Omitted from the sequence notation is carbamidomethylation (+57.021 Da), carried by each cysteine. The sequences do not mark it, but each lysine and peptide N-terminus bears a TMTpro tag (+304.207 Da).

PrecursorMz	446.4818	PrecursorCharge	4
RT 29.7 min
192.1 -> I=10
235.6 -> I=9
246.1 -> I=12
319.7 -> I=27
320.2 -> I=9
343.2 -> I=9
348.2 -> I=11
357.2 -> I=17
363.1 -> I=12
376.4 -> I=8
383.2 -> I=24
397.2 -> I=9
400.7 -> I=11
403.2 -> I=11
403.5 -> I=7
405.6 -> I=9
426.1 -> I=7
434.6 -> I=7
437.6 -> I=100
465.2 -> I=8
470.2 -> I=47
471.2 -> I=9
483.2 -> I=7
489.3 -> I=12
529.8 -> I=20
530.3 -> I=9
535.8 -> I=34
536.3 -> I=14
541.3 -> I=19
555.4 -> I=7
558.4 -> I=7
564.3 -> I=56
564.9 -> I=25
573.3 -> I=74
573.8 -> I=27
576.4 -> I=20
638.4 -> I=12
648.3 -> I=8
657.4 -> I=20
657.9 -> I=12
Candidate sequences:
1. AISHSEESPASHAR	firm
Modifications: only the fixed ones; Molecular formula: C68[13C]7H120N22[15N]2O26; Calculated mass: 1781.8981 Da; Precursor mass error: -0.0 ppm; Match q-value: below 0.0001; Species: Streptomyces formicae; Observed mass: 1781.898 Da
Annotation: 192.1 [y_3^2], 235.6 [y_4^2], 246.1 [y_2], 319.7 [y_6^2], 357.2 [b_4^2], 363.1 [y_7^2], 376.4 [b_1], 383.2 [y_3], 400.7 [b_5^2], 403.5 [y_11^3], 465.2 [b_6^2], 470.2 [y_4], 471.2 [y_4+i], 483.2 [y_9-H2O^2], 489.3 [b_2], 529.8 [b_7^2], 535.8 [y_10^2], 541.3 [y_5], 558.4 [b_3-H2O], 564.3 [b_8-H2O^2], 573.3 [b_8^2], 576.4 [b_3], 638.4 [y_6], 648.3 [y_12^2 or b_10-H2O^2], 657.4 [b_10^2]

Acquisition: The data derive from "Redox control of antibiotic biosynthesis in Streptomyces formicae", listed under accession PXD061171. Biological source: Streptomyces formicae. The sample: material: whole-cell biomass; medium: SFM agar; time: 5 days growth. Protease: trypsin. The peptide ions were fragmented by CID; the mass spectrometer was Orbitrap Eclipse. Fragments were measured at unit resolution, so match them within 0.5 m/z.